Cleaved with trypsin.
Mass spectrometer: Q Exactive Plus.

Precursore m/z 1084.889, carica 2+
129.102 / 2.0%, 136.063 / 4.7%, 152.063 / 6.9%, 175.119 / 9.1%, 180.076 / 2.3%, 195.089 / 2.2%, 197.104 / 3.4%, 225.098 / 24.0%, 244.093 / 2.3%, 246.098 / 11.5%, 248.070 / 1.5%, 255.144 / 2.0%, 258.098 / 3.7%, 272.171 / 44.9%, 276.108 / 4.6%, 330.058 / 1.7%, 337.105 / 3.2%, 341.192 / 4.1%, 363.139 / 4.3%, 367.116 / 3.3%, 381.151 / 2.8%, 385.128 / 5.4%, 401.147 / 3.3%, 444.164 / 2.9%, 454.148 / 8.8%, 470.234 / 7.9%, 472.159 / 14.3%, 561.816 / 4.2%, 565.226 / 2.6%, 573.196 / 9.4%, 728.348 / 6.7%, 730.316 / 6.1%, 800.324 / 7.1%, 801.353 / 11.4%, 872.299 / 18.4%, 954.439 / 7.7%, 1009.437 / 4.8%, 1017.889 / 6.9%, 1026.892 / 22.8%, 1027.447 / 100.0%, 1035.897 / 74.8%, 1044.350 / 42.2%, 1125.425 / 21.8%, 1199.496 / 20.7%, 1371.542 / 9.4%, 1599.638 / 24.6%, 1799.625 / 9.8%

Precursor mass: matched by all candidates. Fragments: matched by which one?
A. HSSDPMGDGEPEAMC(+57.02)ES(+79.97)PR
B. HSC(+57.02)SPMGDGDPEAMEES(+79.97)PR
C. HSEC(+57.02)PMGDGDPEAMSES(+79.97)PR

B, HSC(+57.02)SPMGDGDPEAMEES(+79.97)PR.

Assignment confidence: high, 99%
Peak identities: {"y1+": 175.119, "a2+": 197.104, "b2+": 225.098, "internal-SC(+57.02)": 248.070, "y2-NH3+": 255.144, "y2+": 272.171, "y3-H3PO4+": 341.192, "b3-H2O+": 367.116, "b3+": 385.128, "internal-PMGD": 401.147, "a4+": 444.164, "b4-H2O+": 454.148, "y4-H3PO4+": 470.234, "b4+": 472.159, "internal-PMGDGD": 573.196, "y6-H3PO4+": 730.316, "y15-H3PO4++": 800.324, "y7-H3PO4+": 801.353, "b8+": 872.299, "y9-H3PO4+": 1027.447, "precursor-H3PO4++": 1035.897, "b10+": 1044.350, "y9+": 1125.425, "y11-H3PO4+": 1199.496, "y13-H3PO4+": 1371.542, "y15-H3PO4+": 1599.638, "b17-H3PO4+": 1799.625}